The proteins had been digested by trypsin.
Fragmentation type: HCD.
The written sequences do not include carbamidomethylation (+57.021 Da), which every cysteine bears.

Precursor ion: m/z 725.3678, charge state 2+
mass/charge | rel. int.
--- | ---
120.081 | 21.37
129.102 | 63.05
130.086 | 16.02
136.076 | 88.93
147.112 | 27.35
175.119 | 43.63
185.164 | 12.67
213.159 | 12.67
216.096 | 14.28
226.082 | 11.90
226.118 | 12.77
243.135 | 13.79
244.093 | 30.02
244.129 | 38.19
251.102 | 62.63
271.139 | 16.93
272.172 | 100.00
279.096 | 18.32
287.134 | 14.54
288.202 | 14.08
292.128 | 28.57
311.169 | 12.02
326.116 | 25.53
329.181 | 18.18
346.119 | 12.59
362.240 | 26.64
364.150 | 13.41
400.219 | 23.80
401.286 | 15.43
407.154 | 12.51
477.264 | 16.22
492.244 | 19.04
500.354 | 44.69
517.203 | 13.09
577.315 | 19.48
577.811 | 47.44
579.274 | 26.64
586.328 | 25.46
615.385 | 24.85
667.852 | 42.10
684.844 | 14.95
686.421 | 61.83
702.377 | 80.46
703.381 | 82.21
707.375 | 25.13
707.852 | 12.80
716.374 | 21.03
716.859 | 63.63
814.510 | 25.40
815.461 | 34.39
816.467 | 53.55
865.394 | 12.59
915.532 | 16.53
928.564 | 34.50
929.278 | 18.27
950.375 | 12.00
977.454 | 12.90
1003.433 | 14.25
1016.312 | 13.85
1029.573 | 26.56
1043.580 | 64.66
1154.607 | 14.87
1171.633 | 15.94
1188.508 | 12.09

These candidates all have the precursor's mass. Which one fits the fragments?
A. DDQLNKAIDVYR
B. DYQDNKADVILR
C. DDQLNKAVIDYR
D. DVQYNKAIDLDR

B.

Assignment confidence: 0.99
Matched peaks: 136.076 -> Y immonium, 175.119 -> y1, 185.164 -> internal VI-CO, 213.159 -> internal VI, 216.096 -> internal QD-CO, 244.093 -> internal QD, 251.102 -> a2, 279.096 -> b2, 288.202 -> y2, 292.128 -> internal YQ, 401.286 -> y3, 407.154 -> b3, 500.354 -> y4, 577.315 -> y10-H2O^2+, 577.811 -> y10-NH3^2+, 586.328 -> y10^2+, 615.385 -> y5, 667.852 -> y11^2+, 686.421 -> y6, 716.374 -> parent-H2O^2+, 716.859 -> parent-NH3^2+, 814.510 -> y7, 928.564 -> y8, 950.375 -> b8, 1043.580 -> y9, 1154.607 -> y10-NH3, 1171.633 -> y10